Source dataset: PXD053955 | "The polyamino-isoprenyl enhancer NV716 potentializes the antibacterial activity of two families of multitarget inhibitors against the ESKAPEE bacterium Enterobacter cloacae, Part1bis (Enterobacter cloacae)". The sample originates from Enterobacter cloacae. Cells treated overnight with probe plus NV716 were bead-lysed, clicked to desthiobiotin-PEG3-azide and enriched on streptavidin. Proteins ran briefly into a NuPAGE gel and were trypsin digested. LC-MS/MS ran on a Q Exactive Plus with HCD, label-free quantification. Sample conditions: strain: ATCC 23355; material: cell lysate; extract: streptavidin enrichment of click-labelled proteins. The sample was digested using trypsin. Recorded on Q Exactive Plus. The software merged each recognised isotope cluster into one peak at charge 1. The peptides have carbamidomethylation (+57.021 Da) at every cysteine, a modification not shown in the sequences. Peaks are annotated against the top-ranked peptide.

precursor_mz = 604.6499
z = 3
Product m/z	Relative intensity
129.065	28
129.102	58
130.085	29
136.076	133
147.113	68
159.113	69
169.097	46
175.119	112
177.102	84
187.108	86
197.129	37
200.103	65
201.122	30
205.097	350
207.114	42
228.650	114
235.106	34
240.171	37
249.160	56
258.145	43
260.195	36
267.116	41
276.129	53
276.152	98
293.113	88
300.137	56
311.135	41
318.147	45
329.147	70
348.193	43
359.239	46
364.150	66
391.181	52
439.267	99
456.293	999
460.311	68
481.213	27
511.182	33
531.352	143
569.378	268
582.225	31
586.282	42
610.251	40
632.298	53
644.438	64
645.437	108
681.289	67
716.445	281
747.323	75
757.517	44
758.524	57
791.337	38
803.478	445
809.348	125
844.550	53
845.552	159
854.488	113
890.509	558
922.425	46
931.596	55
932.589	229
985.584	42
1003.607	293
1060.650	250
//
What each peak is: 136.076 = immonium Y, 159.113 = a2, 169.097 = b2-H2O, 175.119 = y1, 187.108 = b2, 200.103 = int AQ, 201.122 = int LS, 207.114 = int SF-CO, 228.650 = y4++, 235.106 = int SF, 293.113 = int YE, 300.137 = b3-H2O, 311.135 = int EAQ-H2O, 318.147 = b3, 329.147 = int EAQ, 348.193 = int SFL, 359.239 = y3, 364.150 = int YEA, 439.267 = y4-NH3, 456.293 = y4, 481.213 = b4, 511.182 = int SMYE, 569.378 = y5, 610.251 = b5, 681.289 = b6, 716.445 = y6, 791.337 = b7-H2O, 803.478 = y7, 809.348 = b7, 890.509 = y8, 922.425 = b8, 985.584 = y9-H2O, 1003.607 = y9
Rank 1: VSMYEAQLSSFLPAIR
Estimated probability: 99%
PTMs: none; Formula: C82H130N20O24S; Monoisotopic mass: 1810.9288 Da; Precursor error: -0.5 ppm; Matched intensity: 64%; Cleavages seen: 13 of 15; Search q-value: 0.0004